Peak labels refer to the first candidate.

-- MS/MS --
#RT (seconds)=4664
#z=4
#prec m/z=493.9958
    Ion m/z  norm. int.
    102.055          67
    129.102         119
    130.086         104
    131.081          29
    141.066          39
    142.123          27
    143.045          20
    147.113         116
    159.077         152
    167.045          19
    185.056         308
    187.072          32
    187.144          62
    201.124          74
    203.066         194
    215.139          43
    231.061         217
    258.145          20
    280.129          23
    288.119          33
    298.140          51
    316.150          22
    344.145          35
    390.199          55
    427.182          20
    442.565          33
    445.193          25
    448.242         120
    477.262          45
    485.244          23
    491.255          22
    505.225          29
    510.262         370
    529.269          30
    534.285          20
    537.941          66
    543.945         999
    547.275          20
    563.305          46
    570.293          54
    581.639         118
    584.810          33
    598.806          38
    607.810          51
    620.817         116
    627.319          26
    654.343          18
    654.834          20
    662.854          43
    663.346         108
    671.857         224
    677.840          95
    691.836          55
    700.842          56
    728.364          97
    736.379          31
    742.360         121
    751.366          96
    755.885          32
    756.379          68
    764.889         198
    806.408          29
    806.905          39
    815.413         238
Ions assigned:
| m/z | ion |
|---|---|
| 147.113 | y1 +K |
| 390.199 | y3 +NE |
| 505.225 | y4 +D |
| 671.857 | y11²⁺ |
| 448.242 | y11³⁺ |
| 736.379 | y12²⁺ +E |
| 491.255 | y12³⁺ |
| 764.889 | y13²⁺ +G |
| 510.262 | y13³⁺ |
| 815.413 | y14²⁺ +T |
| 543.945 | y14³⁺ |
| 581.639 | y15³⁺ +I |
| 231.061 | b2 +DD |
| 344.145 | b3 +I |
| 445.193 | b4 +T |
| 129.102 | y1-H2O |
| 130.086 | y1-NH3 |
| 258.145 | y2-H2O |
| 662.854 | y11-H2O²⁺ |
| 663.346 | y11-NH3²⁺ |
| 755.885 | y13-H2O²⁺ |
| 756.379 | y13-NH3²⁺ |
| 806.408 | y14-H2O²⁺ |
| 806.905 | y14-NH3²⁺ |
| 427.182 | b4-H2O |
| 547.275 | b10-NH3²⁺ |
| 203.066 | a2 |
| 316.150 | a3 |
| 131.081 | TG-CO internal |
| 141.066 | TG-H2O internal |
| 159.077 | TG internal |
| 187.072 | GE internal |
| 187.144 | IT-CO internal |
| 215.139 | IT internal |
| 288.119 | TGE internal |
| 102.055 | Imm-E |
Possible peptides:
  DDITGEPLIRRSDDNEK (very high, 99%)
Modified residues: none
Formula: C80H133N25O33
Theoretical neutral mass: 1971.9498 Da
Intensity explained: 71%
Order taken from the database: P7-D13, N15-E16

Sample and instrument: Origin (species): Homo sapiens. Enzymatic digestion was performed using trypsin. For these spectra the fragmentation method was HCD.